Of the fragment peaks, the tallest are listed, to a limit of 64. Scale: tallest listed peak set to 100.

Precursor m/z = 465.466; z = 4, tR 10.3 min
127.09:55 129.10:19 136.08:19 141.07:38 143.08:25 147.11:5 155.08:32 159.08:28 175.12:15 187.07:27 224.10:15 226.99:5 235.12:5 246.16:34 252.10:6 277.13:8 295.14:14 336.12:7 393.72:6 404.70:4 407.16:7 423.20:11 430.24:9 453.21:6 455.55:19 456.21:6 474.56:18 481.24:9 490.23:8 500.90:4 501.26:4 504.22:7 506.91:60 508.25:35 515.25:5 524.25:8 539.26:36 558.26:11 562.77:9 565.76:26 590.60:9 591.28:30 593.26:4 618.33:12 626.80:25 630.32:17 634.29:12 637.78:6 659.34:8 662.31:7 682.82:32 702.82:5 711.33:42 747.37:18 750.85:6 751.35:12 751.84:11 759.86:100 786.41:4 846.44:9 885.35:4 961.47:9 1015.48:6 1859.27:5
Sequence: ADGPPGPHDGGDRPSAEAR
Confidence in the match: confident, 99%
PTMs: none
Monoisotopic mass: 1857.8354 Da
Matched intensity: 61%
Source protein: TBC1 domain family member 10B (TBC1D10B, Q4KMP7)
Residues: 785-803
Protein's organism: Homo sapiens
Precursor neutral mass: 1857.835 Da
Order not shown by the fragments: A1-D2, G10-D12, P14-E17
Explained peaks: 127.09 = internal GP-CO; 155.08 = internal GP; 159.08 = a2; 175.12 = y1; 187.07 = b2; 235.12 = internal PH; 246.16 = y2; 393.72 = y7++; 423.20 = y12+++; 455.55 = y13+++; 456.21 = internal PSAEA; 474.56 = y14+++; 504.22 = internal PGPHD; 506.91 = y15+++; 508.25 = y10++; 539.26 = y16+++; 558.26 = y17+++; 565.76 = y11++; 630.32 = y6; 634.29 = y12++; 682.82 = y13++; 702.82 = y14-NH3++; 711.33 = y14++; 750.85 = y15-H2O++; 759.86 = y15++

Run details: The sample comes from Homo sapiens. Digestion was done with trypsin. The instrument in this experiment was Orbitrap Exploris 480; ions were fragmented by HCD.